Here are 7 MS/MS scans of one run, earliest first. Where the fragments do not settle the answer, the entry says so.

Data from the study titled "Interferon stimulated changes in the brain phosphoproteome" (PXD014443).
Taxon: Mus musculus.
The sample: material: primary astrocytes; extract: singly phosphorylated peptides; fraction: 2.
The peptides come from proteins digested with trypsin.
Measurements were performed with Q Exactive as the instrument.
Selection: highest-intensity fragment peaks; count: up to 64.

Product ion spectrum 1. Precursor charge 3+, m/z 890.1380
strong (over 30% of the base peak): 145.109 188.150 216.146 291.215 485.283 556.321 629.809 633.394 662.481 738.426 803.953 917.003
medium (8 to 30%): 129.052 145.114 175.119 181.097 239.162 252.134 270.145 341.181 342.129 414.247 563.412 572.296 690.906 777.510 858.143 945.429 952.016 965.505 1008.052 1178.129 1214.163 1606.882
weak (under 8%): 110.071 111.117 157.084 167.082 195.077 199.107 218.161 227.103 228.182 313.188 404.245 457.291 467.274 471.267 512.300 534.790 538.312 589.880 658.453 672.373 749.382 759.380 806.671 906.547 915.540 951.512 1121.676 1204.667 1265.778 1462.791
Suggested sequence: unassigned

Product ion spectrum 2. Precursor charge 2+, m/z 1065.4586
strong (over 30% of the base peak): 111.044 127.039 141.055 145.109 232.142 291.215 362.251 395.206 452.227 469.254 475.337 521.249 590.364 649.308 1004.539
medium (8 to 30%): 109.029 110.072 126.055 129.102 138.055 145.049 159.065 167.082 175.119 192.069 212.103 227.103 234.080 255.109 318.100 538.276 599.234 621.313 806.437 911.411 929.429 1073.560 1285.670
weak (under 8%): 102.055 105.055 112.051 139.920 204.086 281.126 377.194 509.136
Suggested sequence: unidentified

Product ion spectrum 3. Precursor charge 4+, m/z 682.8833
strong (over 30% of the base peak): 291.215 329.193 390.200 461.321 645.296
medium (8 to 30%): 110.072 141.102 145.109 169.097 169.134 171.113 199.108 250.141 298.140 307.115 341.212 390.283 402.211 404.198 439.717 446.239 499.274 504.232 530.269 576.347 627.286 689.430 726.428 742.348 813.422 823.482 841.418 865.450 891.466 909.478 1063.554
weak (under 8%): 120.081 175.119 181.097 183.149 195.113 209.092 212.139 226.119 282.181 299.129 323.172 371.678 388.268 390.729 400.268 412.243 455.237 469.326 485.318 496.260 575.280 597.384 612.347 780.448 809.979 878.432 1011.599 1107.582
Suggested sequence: unknown

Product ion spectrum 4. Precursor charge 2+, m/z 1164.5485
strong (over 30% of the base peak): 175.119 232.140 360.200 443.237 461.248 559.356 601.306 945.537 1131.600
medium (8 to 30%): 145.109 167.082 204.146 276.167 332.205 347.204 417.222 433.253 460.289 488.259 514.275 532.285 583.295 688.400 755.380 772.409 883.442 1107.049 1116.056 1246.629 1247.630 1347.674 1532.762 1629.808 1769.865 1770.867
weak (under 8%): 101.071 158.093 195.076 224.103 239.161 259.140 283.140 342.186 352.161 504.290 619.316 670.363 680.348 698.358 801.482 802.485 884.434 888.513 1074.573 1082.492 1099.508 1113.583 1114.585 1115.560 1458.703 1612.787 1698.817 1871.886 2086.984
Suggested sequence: unidentified

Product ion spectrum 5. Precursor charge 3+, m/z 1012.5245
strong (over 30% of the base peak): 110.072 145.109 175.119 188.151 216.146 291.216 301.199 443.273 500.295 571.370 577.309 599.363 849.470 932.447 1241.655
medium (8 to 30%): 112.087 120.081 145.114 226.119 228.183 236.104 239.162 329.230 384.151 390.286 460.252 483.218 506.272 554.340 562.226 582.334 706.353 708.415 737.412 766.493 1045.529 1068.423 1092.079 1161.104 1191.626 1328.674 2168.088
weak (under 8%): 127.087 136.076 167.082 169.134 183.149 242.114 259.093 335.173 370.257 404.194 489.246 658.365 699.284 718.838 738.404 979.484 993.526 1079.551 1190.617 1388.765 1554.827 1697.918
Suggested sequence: unidentified

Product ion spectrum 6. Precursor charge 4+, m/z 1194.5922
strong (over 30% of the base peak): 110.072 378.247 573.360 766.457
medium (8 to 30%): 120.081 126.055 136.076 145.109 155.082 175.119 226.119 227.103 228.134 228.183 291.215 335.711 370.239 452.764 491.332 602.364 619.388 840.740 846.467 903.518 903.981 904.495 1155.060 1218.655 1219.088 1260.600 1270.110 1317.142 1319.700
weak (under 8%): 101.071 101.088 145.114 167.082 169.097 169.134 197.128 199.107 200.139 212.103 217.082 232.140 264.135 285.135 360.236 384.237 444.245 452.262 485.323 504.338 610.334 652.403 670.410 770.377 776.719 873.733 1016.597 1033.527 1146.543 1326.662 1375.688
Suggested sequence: no reliable match

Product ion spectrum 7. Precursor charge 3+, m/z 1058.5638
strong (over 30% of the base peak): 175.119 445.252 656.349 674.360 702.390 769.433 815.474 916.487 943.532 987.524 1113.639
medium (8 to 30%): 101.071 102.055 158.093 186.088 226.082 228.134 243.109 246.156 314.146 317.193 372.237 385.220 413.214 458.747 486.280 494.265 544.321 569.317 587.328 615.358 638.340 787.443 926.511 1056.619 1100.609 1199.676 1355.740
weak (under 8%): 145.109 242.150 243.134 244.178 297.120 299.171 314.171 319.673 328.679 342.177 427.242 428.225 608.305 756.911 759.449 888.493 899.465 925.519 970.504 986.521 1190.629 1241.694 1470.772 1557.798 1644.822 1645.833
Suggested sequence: unidentified